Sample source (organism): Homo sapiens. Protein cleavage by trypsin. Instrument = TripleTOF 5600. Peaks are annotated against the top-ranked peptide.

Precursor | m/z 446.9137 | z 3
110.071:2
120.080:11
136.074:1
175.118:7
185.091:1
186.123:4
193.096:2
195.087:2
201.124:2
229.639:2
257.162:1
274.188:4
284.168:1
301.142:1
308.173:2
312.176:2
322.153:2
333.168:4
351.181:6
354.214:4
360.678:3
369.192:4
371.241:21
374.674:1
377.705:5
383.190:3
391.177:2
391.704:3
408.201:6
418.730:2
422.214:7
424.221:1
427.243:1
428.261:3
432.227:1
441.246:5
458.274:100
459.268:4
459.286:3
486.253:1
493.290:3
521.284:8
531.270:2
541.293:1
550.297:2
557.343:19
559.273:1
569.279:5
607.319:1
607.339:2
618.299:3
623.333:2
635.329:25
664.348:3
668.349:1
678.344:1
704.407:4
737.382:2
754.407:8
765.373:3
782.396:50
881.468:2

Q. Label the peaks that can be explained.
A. [(175.118, "y1+ +R"), (274.188, "y2+ +V"), (371.241, "y3+ +P"), (186.123, "y3++"), (458.274, "y4+ +S"), (229.639, "y4++"), (557.343, "y5+ +V"), (704.407, "y6+ +F"), (351.181, "b3+ +NVH"), (408.201, "b4+ +G"), (521.284, "b5+ +I"), (635.329, "b6+ +N"), (782.396, "b7+ +F"), (391.704, "b7++"), (881.468, "b8+ +V"), (257.162, "y2-NH3+"), (354.214, "y3-NH3+"), (333.168, "b3-H2O+"), (391.177, "b4-NH3+"), (618.299, "b6-NH3+"), (765.373, "b7-NH3+"), (383.190, "b7-NH3++"), (432.227, "b8-H2O++"), (493.290, "a5+"), (754.407, "a7+"), (441.246, "precursor-NH3+++"), (185.091, "int SP"), (195.087, "int HG"), (308.173, "int HGI"), (422.214, "int HGIN"), (110.071, "H immonium"), (120.080, "F immonium")]

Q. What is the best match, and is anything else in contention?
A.
- NVHGINFVSPVR, probability 0.99

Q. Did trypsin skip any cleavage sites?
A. Zero.

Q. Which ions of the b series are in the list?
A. b3, b4, b5, b6, b7 and b8.

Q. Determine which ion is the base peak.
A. At m/z 458.274: y4+, corresponding to the last 4 residues (SPVR), charge 1+.